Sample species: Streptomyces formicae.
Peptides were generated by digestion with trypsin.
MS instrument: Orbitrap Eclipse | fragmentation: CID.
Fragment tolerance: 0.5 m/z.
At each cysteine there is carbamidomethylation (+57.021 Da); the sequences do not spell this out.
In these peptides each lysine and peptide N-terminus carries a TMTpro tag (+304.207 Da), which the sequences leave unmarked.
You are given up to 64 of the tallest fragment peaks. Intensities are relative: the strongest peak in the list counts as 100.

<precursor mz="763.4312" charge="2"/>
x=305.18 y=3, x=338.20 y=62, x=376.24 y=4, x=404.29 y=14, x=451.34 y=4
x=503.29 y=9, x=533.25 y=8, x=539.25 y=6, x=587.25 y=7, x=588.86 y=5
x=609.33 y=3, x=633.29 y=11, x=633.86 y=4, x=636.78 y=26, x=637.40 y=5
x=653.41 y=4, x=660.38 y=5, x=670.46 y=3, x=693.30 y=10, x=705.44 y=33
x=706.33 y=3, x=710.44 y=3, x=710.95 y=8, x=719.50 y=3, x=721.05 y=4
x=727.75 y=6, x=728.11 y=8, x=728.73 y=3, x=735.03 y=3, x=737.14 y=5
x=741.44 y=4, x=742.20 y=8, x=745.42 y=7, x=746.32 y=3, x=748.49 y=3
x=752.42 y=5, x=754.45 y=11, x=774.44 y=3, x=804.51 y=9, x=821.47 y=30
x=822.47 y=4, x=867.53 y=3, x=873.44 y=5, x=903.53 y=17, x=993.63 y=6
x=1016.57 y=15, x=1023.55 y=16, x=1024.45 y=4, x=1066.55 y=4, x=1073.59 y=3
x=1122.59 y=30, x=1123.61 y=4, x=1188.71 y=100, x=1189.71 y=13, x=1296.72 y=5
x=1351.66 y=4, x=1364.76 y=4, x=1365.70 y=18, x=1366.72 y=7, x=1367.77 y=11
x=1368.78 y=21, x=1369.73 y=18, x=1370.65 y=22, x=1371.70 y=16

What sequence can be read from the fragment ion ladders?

Converting the precursor at m/z 763.4312 (2+) to neutral mass gives 1524.848 Da.

y series, read from the C-terminus, beginning at water plus a proton (19.018):
y2 338.20: +319.18 = a gap consistent with R + Y
y ion 821.47: +483.27 = residues left unassigned
y ion 1023.55: +202.08 = a gap consistent with A + M, or D + S, or T + T
y ion 1122.59: +99.04 = V
Mass difference, last y ion to MH+: 403.27 = V with the terminal +304.21

b ladder, read from the N-terminal end, beginning with a proton (1.007):
b1 404.29: +403.28 = V with the terminal +304.21
b2 503.29: +99.00 = V
b4 705.44: +202.15 = a gap consistent with A + M, or D + S, or T + T
b5 804.51: +99.07 = V
b6 903.53: +99.02 = V
b7 1016.57: +113.04 = L/I
b8 1073.59: +57.02 = G
b9 1188.71: +115.12 = D
b10 1351.66: +162.95 = Y
Remainder from the last b ion to MH+ minus water: 156.18 = R

Reading, N- to C-terminus: VV{202.15}VVLGDYR (unresolved stretches are given as masses). Mass does not tell L from I, so L stands for either.

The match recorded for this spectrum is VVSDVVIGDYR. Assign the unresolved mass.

Gap 202.15 -> SD (202.059)
The peptide's calculated mass is 1524.847 Da.

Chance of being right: 99%
Fragment annotation: 338.20 [y2], 376.24 [a1], 404.29 [b1], 503.29 [b2], 705.44 [b4], 706.33 [b4 isotope], 754.45 [precursor-18^2+], 804.51 [b5], 821.47 [y7], 822.47 [y7 isotope], 903.53 [b6], 1016.57 [b7], 1023.55 [y9], 1024.45 [y9 isotope], 1073.59 [b8], 1122.59 [y10], 1123.61 [y10 isotope], 1188.71 [b9], 1189.71 [b9 isotope], 1351.66 [b10]